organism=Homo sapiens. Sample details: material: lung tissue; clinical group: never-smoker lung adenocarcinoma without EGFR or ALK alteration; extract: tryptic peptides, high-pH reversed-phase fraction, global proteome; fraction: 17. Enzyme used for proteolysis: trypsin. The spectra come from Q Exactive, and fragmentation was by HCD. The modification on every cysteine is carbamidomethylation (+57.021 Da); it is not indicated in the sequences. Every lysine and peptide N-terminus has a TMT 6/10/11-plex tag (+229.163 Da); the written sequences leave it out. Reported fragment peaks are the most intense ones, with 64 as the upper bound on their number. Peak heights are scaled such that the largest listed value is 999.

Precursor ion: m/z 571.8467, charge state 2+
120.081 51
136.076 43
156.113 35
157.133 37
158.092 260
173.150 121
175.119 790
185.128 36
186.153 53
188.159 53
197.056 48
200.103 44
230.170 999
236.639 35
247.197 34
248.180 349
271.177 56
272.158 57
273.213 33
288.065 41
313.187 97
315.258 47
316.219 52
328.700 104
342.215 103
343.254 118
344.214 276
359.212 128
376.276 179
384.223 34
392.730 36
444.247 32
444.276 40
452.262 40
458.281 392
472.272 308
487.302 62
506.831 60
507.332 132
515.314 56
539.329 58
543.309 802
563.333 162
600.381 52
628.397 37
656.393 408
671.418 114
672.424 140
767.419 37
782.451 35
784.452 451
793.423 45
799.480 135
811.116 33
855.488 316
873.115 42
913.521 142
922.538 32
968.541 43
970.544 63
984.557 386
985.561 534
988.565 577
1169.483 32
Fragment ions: 230.170 cleaved tag; 543.309 b3; 175.119 y1; 784.452 b5; 656.393 b4; 855.488 b6; 472.272 b2; 344.214 b1; 158.092 y1-NH3; 563.333 precursor-NH3++; 799.480 y7; 671.418 y6; 342.215 y3-NH3; 313.187 QAI internal; 487.302 y4; 271.177 y2-NH3; 515.314 a3; 316.219 a1; 600.381 y5; 200.103 QA internal; 444.276 a2; 157.133 AI-CO internal; 628.397 a4; 767.419 b5-NH3; 185.128 AI internal; 782.451 y7-NH3; 384.223 AIQA internal
Best match: NQAIQALR, very high
Elemental formula: C46[13C]4H88N15[15N]O14
Intensity explained: 57%
Backbone bonds with an ion: 7 of 7
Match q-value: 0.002
Protein: Ubiquitin carboxyl-terminal hydrolase 13 (USP13, Q92995)
Organism: Homo sapiens
Residues whose order the peaks leave open: none